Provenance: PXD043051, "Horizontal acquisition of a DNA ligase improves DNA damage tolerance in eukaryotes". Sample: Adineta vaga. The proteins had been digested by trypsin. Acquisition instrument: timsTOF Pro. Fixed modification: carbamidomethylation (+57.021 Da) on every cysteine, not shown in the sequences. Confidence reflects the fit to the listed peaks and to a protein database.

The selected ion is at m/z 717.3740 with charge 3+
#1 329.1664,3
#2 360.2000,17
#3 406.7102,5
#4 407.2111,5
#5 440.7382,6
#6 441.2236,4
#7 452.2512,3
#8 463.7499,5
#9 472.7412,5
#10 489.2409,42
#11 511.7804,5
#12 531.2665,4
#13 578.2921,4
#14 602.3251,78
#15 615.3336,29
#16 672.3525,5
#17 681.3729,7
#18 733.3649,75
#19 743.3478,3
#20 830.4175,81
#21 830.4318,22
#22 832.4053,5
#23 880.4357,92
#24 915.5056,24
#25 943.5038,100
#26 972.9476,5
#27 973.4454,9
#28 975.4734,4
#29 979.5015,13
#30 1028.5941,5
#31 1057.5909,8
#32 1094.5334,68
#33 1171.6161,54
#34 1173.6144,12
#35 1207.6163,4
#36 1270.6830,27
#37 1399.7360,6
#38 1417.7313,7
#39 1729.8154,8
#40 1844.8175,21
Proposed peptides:
1. IRDVMTNLIDVFMLEANR (confidence 99%)
Elemental formula: C93H156N26O28S2 | Precursor mass error: -1.0 ppm | Intensity explained: 82% | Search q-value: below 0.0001 | Stretches of unproven order: I1-M5, T6-N7, A16-R18
Interpreted peaks: y3+ +ANR (360.2000), y4+ +E (489.2409), y5+ +L (602.3251), y6+ +M (733.3649), y7+ +F (880.4357), y8+ +V (979.5015), y9+ +D (1094.5334), y10+ +I (1207.6163), b5+ (615.3336), b7+ +TN (830.4175), b8+ +L (943.5038), b10+ +ID (1171.6161), b11+ +V (1270.6830), b7-H2O++ (406.7102), b12-H2O+ (1399.7360), a8+ (915.5056), b7-H2O++ isotope (407.2111)